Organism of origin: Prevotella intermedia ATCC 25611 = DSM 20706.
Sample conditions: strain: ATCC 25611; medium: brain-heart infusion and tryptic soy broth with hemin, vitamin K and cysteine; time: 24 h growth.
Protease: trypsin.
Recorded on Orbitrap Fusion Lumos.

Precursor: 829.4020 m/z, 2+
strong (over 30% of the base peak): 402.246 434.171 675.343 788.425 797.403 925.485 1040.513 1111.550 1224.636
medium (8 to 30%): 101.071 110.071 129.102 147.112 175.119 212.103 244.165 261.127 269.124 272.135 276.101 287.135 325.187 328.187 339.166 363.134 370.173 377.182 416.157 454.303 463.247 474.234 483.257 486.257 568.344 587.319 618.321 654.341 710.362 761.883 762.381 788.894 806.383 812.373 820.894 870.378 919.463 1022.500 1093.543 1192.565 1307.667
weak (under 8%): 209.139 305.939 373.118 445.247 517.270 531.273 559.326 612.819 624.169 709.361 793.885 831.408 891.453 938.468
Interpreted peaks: 101.071: Q immonium | 110.071: H immonium | 175.119: y1+ | 261.127: M[Oxidation]I internal | 269.124: b3-H2O+ | 272.135: y2-NH3+ | 276.101: QM[Oxidation] internal | 287.135: b3+ | 363.134: SQM[Oxidation] internal | 370.173: b4-CH4SO+ | 402.246: y3+ | 416.157: b4-H2O+ | 434.171: b4+ | 463.247: y8++ | 483.257: b5-CH4SO+ | 517.270: y4+ | 612.819: y11++ | 618.321: y5+ | 675.343: y6+ | 761.883: y14-CH4SO++ | 762.381: y14-CH4SO++ 13C | 788.425: y7+ | 793.885: y14++ | 797.403: precursor-CH4SO++ | 806.383: b8-CH4SO+ | 820.894: precursor-NH3++ | 870.378: b8+ | 919.463: b9-CH4SO+ | 925.485: y8+ | 1022.500: y9-H2O+ | 1040.513: y9+ | 1093.543: y10-H2O+ | 1111.550: y10+ | 1192.565: b12-CH4SO+ | 1224.636: y11+ | 1307.667: y12-CH4SO+
Likeliest peptide: ASQM[Oxidation]IADHIGTDLNR
Confidence in the match: very strong
Competing matches: none close
Modifications: oxidation on M4
Molecular formula: C67H112N22O25S
Mass error: +0.3 ppm
Matched intensity: 73%
Bonds covered: 12 of 14
Protein: DNA polymerase III subunit delta (holA, A0A2G8I8Z1)
Location: 167-181
Species: Prevotella intermedia
Neutral mass: 1656.789 Da
Residues the ladder does not order: S2-Q3, L13-N14